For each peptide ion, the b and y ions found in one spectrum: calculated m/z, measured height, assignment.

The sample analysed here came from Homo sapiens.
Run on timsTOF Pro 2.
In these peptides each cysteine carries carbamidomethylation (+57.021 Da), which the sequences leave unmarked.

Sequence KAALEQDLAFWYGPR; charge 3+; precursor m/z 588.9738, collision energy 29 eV
329.193	34	y3
384.261	19	b4
413.206	24	y6(2+)
492.257	68	y4
513.303	43	b5
641.362	6	b6
678.336	100	y5
756.389	7	b7
825.404	47	y6
869.473	15	b8
896.441	32	y7
940.510	20	b9
1009.525	6	y8
1087.578	26	b10
1124.552	23	y9
1381.654	6	y11

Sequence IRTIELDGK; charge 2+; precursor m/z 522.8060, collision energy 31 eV
204.134	76	y2
432.245	60	y4
484.324	100	b4
561.288	14	y5
613.367	43	b5
726.451	12	b6
775.420	40	y7
841.478	26	b7
898.499	30	b8

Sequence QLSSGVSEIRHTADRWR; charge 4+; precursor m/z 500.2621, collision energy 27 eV
352.185	100	y5(2+)
471.239	40	y7(2+)
529.285	56	b10(2+)
605.831	22	y9(2+)
683.857	67	b13(2+)
713.869	24	y11(2+)
791.914	59	y13(2+)

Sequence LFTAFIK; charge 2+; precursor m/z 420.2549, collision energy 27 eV
260.197	88	y2
407.265	58	y3
433.245	74	b4
478.302	21	y4
579.350	100	y5
580.313	19	b5
726.419	82	y6

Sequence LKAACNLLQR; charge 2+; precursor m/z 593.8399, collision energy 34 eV
242.186	47	b2
384.261	8	b4
416.262	63	y3
529.346	36	y4
544.291	31	b5
643.389	8	y5
658.334	17	b6
803.419	65	y6
874.456	41	y7
884.502	19	b8
945.493	100	y8

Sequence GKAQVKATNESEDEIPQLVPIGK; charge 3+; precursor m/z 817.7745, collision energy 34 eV
204.134	25	y2
377.745	42	y7(2+)
385.219	22	b4
414.271	48	y4
426.271	100	y8(2+)
482.813	28	y9(2+)
484.288	23	b5
513.340	29	y5
514.280	39	b10(2+)
557.796	15	b11(2+)
612.383	22	b6
622.318	33	b12(2+)
626.424	7	y6
679.831	6	b13(2+)
683.420	29	b7
744.352	24	b14(2+)
800.894	41	b15(2+)
849.421	13	b16(2+)
851.535	68	y8
964.619	30	y9
969.992	15	b18(2+)
984.518	41	y18(2+)
1019.526	38	b19(2+)
1027.553	6	b10
1093.662	6	y10
1098.081	30	y20(2+)
1124.595	24	b21(2+)
1133.600	13	y21(2+)
1153.105	12	b22(2+)
1208.688	6	y11
1600.781	47	b15

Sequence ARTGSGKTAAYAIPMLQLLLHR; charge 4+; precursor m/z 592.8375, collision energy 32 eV
237.127	100	b5(2+)
380.209	56	b8(2+)
386.215	50	b4
532.778	67	b11(2+)
538.346	72	y4
568.296	35	b12(2+)
651.430	53	y5
1248.670	12	b13
1304.787	12	y11

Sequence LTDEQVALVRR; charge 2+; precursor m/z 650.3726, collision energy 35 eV
543.373	67	y4
587.267	53	b5
614.410	51	y5
713.478	79	y6
969.525	65	b9
1085.606	23	y9
1125.626	100	b10

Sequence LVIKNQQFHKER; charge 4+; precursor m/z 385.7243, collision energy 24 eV
422.725	100	y6(2+)
432.257	50	y3
569.315	64	y4
607.823	57	y9(2+)
716.384	61	y5
1086.544	14	y8

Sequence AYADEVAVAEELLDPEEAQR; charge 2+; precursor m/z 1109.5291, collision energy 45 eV
374.215	66	y3
503.257	100	y4
550.214	38	b5
632.300	36	y5
649.283	88	b6
720.320	20	b7
729.353	95	y6
819.388	71	b8
844.380	21	y7
890.425	64	b9
957.464	48	y8
1070.548	50	y9
1148.511	66	b11
1328.633	23	y11
1374.679	18	b13
1399.670	18	y12
1498.738	23	y13
1569.776	43	y14

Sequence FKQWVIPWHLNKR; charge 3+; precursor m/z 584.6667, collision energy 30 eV
404.229	100	b3
417.257	22	y3
475.770	86	y7(2+)
530.341	65	y4
853.479	73	y6
950.532	47	y7
1063.616	20	y8

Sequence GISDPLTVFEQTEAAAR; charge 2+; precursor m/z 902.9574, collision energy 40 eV
171.113	100	b2
246.156	34	y2
373.172	61	b4
388.230	49	y4
470.225	27	b5
517.273	81	y5
583.309	15	b6
618.321	90	y6
684.356	49	b7
746.379	58	y7
783.425	34	b8
875.422	40	y8
1022.490	84	y9
1121.559	61	y10
1222.606	49	y11
1288.642	14	b12
1335.690	14	y12
1432.743	12	y13
1547.770	14	y14
1559.759	26	b15
1634.802	41	y15

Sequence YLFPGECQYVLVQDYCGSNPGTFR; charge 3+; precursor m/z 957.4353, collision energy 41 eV
277.155	66	b2
322.187	90	y2
424.223	30	b3
480.257	63	y4
498.222	13	y9(2+)
577.309	100	y5
578.297	42	b5
579.753	81	y10(2+)
691.352	13	y6
701.296	24	y12(2+)
707.340	53	b6
750.830	12	y13(2+)
778.384	26	y7
835.406	13	y8
995.429	53	b8
995.436	51	y9
1158.492	30	b9
1158.500	25	y10
1224.041	33	y21(2+)
1257.561	76	b10
1273.527	14	y11
1370.645	58	b11
1401.585	25	y12
1469.713	39	b12
1500.654	12	y13
1597.772	12	b13